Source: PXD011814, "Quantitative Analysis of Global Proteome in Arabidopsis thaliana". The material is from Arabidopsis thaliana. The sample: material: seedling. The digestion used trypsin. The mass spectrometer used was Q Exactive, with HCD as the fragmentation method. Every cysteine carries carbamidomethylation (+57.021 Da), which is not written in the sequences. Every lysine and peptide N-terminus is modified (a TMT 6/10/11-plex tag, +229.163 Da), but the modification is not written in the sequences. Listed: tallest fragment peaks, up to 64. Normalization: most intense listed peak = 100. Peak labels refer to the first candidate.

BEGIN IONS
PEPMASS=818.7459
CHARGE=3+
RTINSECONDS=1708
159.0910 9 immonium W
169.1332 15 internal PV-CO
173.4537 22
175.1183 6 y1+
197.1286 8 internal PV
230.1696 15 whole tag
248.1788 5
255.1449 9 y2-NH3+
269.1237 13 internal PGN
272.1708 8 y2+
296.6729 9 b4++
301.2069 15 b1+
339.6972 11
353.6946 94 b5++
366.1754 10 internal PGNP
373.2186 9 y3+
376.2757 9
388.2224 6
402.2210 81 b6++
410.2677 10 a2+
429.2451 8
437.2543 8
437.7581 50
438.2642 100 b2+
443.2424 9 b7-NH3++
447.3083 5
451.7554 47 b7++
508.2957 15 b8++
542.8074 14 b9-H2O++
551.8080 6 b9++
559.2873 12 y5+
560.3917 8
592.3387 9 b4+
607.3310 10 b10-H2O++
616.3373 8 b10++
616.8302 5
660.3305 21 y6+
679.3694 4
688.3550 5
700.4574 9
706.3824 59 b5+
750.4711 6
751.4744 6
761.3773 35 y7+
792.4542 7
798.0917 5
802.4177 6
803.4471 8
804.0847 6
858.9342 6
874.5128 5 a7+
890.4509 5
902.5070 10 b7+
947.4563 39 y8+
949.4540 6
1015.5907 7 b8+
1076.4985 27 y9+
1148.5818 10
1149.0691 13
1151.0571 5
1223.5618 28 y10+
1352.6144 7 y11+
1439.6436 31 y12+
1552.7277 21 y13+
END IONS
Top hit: AHPGNPVISEFEWTTGETPR
Reliability: 99%
Elemental formula: C107[13C]4H165N28[15N]O34
Precursor mass error: -0.8 ppm
Bond coverage: 17 of 19
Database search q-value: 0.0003